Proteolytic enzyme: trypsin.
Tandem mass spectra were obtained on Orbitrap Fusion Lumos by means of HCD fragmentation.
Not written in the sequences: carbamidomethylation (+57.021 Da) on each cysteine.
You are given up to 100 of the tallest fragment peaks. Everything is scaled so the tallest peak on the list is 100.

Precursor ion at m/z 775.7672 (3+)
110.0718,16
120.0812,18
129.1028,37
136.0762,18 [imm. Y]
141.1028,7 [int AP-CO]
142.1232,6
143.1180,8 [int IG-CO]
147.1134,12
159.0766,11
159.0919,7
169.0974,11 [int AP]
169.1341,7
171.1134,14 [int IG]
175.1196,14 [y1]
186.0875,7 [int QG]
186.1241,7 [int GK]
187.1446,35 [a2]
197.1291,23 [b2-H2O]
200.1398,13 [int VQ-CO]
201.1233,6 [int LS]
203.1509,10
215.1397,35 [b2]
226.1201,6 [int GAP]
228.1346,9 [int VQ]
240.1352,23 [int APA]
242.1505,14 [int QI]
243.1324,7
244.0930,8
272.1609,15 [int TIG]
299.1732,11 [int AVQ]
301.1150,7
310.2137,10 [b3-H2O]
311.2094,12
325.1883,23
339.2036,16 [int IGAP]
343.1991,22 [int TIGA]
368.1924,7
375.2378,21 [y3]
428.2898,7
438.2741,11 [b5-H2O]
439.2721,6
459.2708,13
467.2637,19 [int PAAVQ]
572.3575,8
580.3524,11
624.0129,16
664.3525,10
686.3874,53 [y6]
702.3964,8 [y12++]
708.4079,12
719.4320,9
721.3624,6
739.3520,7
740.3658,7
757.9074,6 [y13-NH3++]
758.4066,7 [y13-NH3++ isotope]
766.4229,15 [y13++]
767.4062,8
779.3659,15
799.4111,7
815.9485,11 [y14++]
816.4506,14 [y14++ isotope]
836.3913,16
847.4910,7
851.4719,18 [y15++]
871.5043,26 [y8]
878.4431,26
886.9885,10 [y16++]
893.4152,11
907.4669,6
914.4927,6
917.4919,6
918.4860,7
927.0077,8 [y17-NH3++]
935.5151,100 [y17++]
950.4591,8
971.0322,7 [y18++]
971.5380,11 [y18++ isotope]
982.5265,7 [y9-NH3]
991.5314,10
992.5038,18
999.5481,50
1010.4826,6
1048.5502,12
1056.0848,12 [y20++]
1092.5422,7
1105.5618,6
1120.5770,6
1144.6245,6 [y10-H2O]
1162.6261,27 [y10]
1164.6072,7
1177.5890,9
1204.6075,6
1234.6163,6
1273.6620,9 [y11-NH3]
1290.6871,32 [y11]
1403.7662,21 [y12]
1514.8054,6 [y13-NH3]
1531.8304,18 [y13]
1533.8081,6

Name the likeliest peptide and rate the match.
LTIGAPAAVQIQYQGKPVDLSR
Reliability: confident

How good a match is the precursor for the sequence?
Calculation gives m/z 775.7690, hence an error of -2.3 ppm.

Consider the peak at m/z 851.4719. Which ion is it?
At m/z 851.4719 the ion is y15++, which denotes the last 15 residues (AVQIQYQGKPVDLSR), charge 2+.

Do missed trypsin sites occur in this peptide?
None.